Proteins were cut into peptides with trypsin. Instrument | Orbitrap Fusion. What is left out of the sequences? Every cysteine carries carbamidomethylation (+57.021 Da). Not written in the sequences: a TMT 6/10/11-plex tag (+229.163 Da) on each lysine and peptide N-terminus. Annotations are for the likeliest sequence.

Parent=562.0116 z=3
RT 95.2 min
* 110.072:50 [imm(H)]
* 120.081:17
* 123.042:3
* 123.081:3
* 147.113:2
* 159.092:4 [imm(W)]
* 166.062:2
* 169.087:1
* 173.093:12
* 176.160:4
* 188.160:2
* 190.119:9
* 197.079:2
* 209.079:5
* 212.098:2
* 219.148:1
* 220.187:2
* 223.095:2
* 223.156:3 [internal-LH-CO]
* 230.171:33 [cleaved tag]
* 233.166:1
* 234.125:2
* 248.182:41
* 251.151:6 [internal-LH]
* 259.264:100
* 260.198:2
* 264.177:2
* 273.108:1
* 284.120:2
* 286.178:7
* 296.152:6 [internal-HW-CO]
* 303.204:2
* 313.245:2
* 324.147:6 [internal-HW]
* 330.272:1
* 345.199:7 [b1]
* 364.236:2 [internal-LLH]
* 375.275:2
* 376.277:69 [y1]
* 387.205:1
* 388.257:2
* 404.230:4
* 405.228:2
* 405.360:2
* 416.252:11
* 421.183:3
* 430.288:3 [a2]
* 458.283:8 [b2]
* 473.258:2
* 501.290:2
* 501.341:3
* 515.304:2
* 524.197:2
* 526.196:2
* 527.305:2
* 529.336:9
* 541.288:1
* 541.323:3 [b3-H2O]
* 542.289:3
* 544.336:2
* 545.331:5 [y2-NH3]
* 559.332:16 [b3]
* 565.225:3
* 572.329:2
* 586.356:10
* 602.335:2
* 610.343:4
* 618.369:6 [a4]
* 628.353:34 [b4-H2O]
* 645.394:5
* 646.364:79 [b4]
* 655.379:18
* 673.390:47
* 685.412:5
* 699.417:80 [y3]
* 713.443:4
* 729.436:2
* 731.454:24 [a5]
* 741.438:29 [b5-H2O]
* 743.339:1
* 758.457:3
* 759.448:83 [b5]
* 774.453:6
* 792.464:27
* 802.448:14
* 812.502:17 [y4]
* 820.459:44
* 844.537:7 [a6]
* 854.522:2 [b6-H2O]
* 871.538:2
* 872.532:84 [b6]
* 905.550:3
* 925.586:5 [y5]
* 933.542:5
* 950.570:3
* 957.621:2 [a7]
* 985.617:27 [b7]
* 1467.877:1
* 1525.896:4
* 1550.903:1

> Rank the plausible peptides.
DLTSILLHWK 0.99

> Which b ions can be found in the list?
b1, b2, b3, b4, b5, b6 and b7.

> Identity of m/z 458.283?
The ion at m/z 458.283 is b2, corresponding to the first 2 residues (DL), charge 1+.

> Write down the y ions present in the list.
y1, y3, y4 and y5.